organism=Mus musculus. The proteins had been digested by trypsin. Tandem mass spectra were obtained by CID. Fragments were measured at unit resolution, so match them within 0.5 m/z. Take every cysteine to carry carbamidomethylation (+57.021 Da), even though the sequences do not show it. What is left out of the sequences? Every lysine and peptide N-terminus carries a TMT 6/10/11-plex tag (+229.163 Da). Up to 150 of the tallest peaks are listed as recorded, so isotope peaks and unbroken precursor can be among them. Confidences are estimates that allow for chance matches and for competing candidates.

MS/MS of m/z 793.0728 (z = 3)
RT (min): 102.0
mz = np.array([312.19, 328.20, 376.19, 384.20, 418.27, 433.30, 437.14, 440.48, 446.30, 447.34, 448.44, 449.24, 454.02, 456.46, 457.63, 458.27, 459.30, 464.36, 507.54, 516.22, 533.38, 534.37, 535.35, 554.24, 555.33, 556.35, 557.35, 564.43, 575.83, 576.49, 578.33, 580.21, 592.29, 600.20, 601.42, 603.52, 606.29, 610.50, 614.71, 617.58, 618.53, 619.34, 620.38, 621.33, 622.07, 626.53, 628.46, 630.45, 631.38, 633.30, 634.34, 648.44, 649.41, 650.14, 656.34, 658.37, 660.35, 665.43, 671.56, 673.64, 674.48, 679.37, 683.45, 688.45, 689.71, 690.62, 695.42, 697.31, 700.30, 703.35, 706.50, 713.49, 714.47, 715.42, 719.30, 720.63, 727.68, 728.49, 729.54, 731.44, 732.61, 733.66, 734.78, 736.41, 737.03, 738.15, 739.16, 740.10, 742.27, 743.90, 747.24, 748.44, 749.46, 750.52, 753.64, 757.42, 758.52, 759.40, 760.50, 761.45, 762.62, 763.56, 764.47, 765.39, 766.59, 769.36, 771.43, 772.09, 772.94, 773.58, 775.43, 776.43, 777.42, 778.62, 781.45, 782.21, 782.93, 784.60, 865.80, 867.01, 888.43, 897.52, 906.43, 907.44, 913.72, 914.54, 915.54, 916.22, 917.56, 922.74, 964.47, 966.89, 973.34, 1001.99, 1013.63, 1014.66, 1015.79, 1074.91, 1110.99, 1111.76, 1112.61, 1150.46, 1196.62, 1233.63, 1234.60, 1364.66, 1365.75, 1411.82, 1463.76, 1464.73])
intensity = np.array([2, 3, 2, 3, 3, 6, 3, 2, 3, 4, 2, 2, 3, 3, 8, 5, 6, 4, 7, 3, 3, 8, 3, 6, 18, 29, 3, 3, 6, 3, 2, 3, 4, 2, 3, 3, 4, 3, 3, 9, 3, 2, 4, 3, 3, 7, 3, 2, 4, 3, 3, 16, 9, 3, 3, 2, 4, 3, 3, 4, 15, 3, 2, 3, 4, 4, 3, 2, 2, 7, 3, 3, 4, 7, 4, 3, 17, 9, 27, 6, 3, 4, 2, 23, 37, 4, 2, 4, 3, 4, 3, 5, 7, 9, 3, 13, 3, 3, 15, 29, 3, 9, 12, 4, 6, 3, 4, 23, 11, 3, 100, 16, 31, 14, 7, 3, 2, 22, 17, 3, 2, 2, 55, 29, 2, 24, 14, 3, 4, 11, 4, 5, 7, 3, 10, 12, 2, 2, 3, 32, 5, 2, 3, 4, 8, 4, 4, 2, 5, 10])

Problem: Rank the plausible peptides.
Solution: SESSGNDPFTIVHENTGK
Match probability: 99%

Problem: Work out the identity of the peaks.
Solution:
433.30,y2
446.30,b2
533.38,b3
534.37,y3
535.35,y3 iso1
617.58,b10-H2O²⁺
620.38,b4
648.44,y4
649.41,y4 iso1
727.68,y11-H2O²⁺
736.41,y11²⁺
760.50,y5-NH3
777.42,y5
778.62,y5 iso1
865.80,b14²⁺
906.43,b7
907.44,b7 iso1
914.54,y6
915.54,y6 iso1
922.74,b15²⁺
1013.63,y7
1150.46,b9
1234.60,b10-NH3
1364.66,b11
1365.75,b11 iso1
1463.76,b12

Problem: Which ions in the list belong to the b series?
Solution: b2, b3, b4, b7, b9, b11, b12, b14 and b15.

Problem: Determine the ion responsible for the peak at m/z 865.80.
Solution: The ion b14²⁺ accounts for m/z 865.80: the first 14 residues (SESSGNDPFTIVHE), charge 2+.

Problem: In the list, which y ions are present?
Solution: y2, y3, y4, y5, y6, y7 and y11.

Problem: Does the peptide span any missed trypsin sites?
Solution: No, none.